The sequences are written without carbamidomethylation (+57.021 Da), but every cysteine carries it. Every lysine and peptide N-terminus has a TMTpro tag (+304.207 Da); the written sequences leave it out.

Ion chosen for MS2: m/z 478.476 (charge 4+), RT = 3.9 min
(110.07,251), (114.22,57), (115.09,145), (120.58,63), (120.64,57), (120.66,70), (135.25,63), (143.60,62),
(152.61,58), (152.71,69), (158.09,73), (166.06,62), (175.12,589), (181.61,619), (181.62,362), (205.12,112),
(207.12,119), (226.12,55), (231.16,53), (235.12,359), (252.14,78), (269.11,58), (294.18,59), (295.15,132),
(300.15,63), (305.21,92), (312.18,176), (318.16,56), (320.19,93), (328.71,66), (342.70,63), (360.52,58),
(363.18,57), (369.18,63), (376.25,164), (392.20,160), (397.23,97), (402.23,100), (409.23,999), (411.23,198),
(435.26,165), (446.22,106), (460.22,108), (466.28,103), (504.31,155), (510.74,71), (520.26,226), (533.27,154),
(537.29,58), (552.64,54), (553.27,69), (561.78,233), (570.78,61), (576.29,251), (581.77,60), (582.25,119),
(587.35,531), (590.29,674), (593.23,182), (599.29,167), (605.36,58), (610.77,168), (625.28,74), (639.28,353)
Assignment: AQT[Phospho]PHEDGGPQPHR, 99%
Elemental formula: C71[13C]7H121N24[15N]2O28P | Theoretical neutral mass: 1909.8757 Da | Explained intensity: 63% | Species: Homo sapiens | Residues the ladder does not order: T3-H5, E6-D7
Ions assigned: 110.07 = imm H, 158.09 = y1-NH3, 175.12 = y1, 205.12 = y3++, 207.12 = internal PH-CO, 226.12 = internal PQ, 235.12 = internal PH, 295.15 = y2-NH3, 305.21 = cleaved tag, 312.18 = y2, 363.18 = internal QPH, 376.25 = b1, 392.20 = y3-NH3, 409.23 = y3, 411.23 = b5-H3PO4++, 460.22 = b5++, 504.31 = b2, 520.26 = y4-NH3, 533.27 = b7-H3PO4++, 537.29 = y4, 561.78 = b8-H3PO4++, 582.25 = b7++, 587.35 = b3-H3PO4, 590.29 = b9-H3PO4++, 593.23 = internal PHEDGG, 610.77 = b8++, 639.28 = b9++

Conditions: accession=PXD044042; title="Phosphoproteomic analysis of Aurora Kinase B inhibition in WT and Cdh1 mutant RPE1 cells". Source species: Homo sapiens. The sample: strain: RPE1; material: cells; tmt mix: wild type and Cdh1 mutant, barasertib and untreated. enzyme=trypsin. Instrument = Orbitrap Eclipse; fragmentation = HCD.